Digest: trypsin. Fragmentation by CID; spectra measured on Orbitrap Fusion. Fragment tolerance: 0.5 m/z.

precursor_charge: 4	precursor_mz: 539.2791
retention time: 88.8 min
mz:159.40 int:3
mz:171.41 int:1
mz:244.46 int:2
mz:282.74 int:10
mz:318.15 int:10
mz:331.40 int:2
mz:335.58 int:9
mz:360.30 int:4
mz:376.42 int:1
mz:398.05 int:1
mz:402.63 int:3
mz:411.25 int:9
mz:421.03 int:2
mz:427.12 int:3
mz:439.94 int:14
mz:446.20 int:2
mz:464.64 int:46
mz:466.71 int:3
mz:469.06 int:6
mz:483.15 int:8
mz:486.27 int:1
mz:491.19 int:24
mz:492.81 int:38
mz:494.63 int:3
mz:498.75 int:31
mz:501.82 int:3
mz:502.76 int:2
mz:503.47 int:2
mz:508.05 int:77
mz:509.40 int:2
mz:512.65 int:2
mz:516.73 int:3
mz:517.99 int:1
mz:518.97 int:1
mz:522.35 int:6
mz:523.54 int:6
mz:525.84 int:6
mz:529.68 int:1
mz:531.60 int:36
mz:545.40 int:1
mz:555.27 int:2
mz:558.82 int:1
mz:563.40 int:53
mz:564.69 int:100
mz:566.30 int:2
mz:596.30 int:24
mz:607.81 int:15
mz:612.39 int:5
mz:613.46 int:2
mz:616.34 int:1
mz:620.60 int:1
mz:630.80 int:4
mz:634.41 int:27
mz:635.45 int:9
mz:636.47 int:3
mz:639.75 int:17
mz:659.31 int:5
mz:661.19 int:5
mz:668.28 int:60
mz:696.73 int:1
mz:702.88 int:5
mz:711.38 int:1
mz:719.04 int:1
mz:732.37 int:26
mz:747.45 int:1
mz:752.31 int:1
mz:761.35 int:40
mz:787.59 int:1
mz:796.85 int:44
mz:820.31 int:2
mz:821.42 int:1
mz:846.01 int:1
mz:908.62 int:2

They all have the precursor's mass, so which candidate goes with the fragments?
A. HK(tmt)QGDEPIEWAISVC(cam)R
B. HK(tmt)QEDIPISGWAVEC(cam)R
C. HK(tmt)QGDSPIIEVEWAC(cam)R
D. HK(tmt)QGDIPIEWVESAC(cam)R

Answer: B
Matched b and y ions: 9 for A, 21 for B, 8 for C and 7 for D.

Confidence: very strong
Ion assignments:
- immonium W, 159.40
- y2, 335.58
- y3, 464.64
- y8 2+, 483.15
- b6 2+, 491.19
- b11 3+, 508.05
- b12 3+, 531.60
- y4, 563.40
- b13 3+, 564.69
- b8 2+, 596.30
- b14 3+, 607.81
- y5, 634.41
- y5 iso1, 635.45
- b9 2+, 639.75
- b10 2+, 668.28
- b11 2+, 761.35
- b12 2+, 796.85